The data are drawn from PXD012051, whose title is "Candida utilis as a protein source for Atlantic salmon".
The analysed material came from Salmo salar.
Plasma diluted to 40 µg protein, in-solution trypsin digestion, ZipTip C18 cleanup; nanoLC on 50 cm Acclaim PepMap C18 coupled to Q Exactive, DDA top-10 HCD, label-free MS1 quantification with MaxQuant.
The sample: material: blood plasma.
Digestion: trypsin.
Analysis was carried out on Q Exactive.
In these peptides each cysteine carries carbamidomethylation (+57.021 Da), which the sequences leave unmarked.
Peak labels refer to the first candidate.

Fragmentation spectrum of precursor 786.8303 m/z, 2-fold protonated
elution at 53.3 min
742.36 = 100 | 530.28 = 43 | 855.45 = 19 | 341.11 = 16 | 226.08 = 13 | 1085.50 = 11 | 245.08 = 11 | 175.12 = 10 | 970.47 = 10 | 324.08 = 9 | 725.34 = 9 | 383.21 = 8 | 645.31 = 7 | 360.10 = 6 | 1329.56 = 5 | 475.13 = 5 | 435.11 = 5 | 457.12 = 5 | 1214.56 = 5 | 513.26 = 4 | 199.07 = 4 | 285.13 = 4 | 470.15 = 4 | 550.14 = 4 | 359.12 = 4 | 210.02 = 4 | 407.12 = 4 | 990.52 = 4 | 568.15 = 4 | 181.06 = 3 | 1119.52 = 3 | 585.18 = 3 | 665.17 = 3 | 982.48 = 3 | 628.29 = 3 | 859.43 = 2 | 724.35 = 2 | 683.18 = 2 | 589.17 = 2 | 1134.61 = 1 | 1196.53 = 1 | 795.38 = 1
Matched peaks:
  175.12 y1
  383.21 y3
  530.28 y4
  645.31 y5
  742.36 y6
  855.45 y7
  970.47 y8
  1085.50 y9
  1329.56 y11
  359.12 b3
  513.26 y4-NH3
  628.29 y5-NH3
  724.35 y6-H2O
  725.34 y6-NH3
  1196.53 y10-H2O
  226.08 b2-H2O
  341.11 b3-H2O
  470.15 b4-H2O
  585.18 b5-H2O
  245.08 int(DE)
  285.13 int(FH)
  360.10 int(DED)
  475.13 int(DEDD)
Plausible peptides: {"ENDEDDIPDFHAR": 0.99}
PTMs: none
Theoretical neutral mass: 1571.6488 Da
Error: -1.8 ppm
Bonds covered: 10 of 12
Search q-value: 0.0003
Protein's organism: Salmo salar
Order not fixed by the main ion series: E1-N2, H11-A12